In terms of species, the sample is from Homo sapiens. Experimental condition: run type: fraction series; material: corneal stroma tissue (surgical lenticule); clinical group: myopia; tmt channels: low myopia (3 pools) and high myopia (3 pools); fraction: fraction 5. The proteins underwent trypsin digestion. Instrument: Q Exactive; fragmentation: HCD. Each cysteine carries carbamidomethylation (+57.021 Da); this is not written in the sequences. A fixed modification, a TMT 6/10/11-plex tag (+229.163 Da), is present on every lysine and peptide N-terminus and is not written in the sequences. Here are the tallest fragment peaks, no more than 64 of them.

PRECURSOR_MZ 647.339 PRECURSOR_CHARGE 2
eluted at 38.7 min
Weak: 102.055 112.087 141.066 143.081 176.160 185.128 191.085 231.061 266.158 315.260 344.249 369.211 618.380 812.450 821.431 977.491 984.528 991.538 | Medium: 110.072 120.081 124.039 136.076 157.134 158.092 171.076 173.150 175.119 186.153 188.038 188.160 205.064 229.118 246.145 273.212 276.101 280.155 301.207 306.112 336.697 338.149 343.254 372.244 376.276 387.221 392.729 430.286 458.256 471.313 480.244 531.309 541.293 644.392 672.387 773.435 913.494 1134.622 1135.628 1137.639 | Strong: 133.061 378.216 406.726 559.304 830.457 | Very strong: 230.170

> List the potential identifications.
GGNTLTGM[Oxidation]ALN
Confidence: secure
Next best: -

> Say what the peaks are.
133.061: y1 | 246.145: y2 | 458.256: b3 | 559.304: b4 | 672.387: b5 | 773.435: b6 | 830.457: b7 | 977.491: b8 | 229.118: y2-NH3 | 541.293: b4-H2O | 812.450: b7-H2O | 913.494: b8-CH4SO | 984.528: b9-CH4SO | 531.309: a4 | 644.392: a5 | 276.101: GM[Oxidation]A internal | 306.112: TGM[Oxidation] internal | 230.170: whole tag

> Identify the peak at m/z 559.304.
m/z 559.304 is due to b4, that is, the first 4 residues (GGNT), charge 1+.